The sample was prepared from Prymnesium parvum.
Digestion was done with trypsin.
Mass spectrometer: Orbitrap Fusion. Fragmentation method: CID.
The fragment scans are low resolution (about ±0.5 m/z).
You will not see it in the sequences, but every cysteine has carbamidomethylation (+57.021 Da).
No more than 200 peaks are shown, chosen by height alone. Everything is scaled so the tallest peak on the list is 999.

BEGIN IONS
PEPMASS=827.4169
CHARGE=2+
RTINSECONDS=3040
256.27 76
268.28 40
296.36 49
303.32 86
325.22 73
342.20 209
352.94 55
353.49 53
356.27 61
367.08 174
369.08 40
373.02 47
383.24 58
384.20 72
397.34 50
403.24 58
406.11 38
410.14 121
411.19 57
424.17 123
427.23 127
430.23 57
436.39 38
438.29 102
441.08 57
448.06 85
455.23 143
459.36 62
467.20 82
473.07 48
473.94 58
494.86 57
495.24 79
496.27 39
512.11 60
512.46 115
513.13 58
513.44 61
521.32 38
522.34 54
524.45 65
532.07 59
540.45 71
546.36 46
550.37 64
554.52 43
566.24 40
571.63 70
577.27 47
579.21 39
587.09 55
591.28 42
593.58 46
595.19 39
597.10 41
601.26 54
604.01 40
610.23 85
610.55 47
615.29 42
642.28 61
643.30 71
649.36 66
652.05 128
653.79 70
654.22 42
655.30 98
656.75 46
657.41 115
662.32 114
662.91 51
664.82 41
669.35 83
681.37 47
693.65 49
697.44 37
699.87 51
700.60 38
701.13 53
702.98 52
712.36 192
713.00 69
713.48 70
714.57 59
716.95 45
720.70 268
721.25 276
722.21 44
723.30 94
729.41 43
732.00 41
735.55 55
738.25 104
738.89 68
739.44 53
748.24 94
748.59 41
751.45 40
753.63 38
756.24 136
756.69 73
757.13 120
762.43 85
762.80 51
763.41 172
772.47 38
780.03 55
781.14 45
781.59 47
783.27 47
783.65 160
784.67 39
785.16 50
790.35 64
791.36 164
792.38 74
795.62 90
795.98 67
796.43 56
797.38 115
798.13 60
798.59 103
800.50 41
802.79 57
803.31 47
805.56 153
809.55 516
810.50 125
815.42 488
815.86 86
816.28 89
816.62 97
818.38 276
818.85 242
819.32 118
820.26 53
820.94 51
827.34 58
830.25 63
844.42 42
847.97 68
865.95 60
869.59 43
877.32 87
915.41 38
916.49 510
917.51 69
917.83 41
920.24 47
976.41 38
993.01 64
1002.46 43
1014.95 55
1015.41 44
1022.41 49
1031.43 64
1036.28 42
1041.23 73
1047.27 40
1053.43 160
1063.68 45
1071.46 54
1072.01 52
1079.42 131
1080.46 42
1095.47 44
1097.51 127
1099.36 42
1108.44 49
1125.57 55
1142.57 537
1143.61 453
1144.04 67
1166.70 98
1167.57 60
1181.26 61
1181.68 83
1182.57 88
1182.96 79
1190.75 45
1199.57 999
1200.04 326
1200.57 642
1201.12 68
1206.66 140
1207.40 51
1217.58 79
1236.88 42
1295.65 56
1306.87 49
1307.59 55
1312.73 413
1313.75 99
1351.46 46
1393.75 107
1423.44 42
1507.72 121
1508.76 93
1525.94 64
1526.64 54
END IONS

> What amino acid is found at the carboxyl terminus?
Lysine, written K.

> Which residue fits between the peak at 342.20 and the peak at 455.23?
The observed gap, 113.03, agrees with the residue mass of leucine or isoleucine (L/I), 113.08.

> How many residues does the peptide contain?
Length: 15 residues.

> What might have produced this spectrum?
{"AAAQIGPETPNRWDK": 0.99}

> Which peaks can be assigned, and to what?
b4-NH3 325.22
b4 342.20
a5 427.23
y3-H2O 430.23
b5-NH3 438.29
b5 455.23
b6-NH3 495.24
b8 738.25
y6-H2O 797.38
y6 815.42
precursor-H2O++ 818.38
y7 916.49
y7 isotope 917.51
y9-NH3 1125.57
y9 1142.57
y9 isotope 1143.61
y10-NH3 1182.57
y10 1199.57
b12 1206.66
y11-NH3 1295.65
y11 1312.73
y11 isotope 1313.75
b14 1507.72
b14 isotope 1508.76